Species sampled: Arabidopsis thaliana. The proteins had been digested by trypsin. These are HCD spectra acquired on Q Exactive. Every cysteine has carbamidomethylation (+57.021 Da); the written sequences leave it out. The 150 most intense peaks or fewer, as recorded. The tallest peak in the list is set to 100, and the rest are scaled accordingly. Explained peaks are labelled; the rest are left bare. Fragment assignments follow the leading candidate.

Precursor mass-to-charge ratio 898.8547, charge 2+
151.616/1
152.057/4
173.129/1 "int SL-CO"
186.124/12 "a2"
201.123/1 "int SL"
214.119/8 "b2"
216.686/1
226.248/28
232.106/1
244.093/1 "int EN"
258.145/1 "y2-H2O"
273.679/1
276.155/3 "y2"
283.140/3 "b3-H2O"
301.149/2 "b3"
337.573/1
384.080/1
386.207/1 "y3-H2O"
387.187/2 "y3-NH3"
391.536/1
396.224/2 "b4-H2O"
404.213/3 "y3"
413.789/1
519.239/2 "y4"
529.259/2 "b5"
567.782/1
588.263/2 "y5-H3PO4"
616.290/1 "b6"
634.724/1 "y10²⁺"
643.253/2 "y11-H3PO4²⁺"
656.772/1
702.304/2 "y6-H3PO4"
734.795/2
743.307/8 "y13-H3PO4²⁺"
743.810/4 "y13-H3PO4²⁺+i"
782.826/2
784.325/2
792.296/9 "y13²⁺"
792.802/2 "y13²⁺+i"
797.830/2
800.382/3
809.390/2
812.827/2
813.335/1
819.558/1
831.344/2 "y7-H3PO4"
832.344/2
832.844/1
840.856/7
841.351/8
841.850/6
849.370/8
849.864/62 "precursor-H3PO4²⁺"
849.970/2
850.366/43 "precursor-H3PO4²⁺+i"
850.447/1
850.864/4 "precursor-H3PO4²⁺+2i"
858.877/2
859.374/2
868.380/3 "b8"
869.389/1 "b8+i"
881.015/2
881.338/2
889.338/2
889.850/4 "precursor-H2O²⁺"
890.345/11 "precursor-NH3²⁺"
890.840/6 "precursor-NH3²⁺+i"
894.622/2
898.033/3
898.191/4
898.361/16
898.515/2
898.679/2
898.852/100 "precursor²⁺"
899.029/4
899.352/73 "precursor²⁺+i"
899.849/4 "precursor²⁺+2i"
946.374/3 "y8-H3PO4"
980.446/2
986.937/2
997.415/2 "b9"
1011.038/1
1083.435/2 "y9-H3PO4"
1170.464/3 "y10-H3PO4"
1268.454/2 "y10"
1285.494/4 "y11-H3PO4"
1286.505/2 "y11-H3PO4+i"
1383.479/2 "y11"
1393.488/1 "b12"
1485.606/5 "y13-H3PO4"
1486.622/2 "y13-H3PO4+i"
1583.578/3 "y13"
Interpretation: NVSLDSHDENS[Phospho]DQEK
Probability: 99%
Modified residues: phosphorylation on S11
Calculated mass: 1795.6898 Da
Precursor error: +2.8 ppm
Matched intensity: 75%
Neutral mass: 1795.695 Da